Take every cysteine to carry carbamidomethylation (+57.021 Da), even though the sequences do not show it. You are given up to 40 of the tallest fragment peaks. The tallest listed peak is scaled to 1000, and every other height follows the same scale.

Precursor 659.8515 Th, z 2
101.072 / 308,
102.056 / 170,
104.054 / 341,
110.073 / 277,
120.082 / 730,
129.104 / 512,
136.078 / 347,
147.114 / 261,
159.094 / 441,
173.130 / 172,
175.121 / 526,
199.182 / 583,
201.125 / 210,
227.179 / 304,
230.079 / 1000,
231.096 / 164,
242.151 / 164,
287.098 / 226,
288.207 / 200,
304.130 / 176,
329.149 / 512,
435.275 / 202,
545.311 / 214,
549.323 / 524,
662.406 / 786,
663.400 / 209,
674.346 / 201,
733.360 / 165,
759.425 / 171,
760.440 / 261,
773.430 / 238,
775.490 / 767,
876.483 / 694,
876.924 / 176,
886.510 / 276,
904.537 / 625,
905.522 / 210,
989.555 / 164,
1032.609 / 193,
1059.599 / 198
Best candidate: DGNQELLNFLR
Confidence in the match: 98%
Chemical formula: C57H91N17O19
Monoisotopic mass: 1317.6677 Da
Explained intensity: 40%
Protein: Tyrosine-protein kinase BAZ1B (BAZ1B, Q9UIG0)
Position in protein: 1046-1056
Measured neutral mass: 1317.688 Da
Assigned peaks: 662.406 = y5+, 775.490 = y6+, 120.082 = Imm-F, 904.537 = y7+, 175.121 = y1+, 549.323 = y4+, 101.072 = Imm-Q, 886.510 = y7-H2O+, 287.098 = b3+, 435.275 = y3+, 288.207 = y2+, 1032.609 = y8+, 102.056 = Imm-E

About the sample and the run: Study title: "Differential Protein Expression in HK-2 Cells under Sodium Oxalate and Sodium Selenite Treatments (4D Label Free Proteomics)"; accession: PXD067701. Source species: Homo sapiens. The sample: strain: HK-2; material: cells. Digestion was done with trypsin. Precursors were fragmented using HCD; instrument: Q Exactive.